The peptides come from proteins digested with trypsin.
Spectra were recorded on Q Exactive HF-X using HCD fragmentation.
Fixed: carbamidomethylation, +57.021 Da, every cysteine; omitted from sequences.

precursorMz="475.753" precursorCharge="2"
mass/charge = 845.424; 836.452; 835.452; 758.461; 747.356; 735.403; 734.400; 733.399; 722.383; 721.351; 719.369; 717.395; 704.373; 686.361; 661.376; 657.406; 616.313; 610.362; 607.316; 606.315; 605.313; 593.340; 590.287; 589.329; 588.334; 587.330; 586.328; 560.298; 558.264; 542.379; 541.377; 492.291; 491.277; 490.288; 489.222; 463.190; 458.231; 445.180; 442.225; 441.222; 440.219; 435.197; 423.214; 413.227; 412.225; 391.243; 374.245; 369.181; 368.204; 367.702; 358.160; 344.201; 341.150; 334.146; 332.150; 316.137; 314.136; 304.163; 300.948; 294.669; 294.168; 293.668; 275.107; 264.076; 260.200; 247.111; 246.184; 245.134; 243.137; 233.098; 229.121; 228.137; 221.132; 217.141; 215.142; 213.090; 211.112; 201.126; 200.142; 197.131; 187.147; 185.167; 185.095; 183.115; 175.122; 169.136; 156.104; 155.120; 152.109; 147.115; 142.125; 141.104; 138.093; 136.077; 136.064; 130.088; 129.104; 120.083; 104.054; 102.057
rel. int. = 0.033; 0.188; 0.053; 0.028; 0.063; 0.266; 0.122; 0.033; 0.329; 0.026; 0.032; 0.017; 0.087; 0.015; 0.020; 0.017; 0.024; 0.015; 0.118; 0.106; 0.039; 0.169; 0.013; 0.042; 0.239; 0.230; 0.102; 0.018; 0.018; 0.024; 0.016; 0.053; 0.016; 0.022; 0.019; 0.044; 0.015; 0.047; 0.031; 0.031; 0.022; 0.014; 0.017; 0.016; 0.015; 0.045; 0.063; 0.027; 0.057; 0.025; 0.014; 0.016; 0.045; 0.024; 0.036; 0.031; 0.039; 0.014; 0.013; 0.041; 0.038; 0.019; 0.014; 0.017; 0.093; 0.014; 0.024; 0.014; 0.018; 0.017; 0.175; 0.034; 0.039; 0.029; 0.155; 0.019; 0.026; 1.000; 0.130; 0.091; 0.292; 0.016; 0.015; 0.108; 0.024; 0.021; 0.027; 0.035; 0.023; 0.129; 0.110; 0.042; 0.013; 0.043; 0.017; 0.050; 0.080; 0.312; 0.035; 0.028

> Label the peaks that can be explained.
147.12 y1 +K; 260.20 y2 +I; 391.24 y3 +M; 492.29 y4 +T; 593.34 y5 +T; 722.38 y6 +E; 229.12 b2 +DL; 129.10 y1-18; 130.09 y1-17; 704.37 y6-18; 211.11 b2-18; 201.13 a2; 314.14 internal ETT-18; 316.14 internal TTM-18; 332.15 internal ETT; 334.15 internal TTM; 463.19 internal ETTM; 102.06 E immonium; 104.05 M immonium

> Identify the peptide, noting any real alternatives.
DLETTMIK
ID confidence: 99%
Other possibilities: nothing close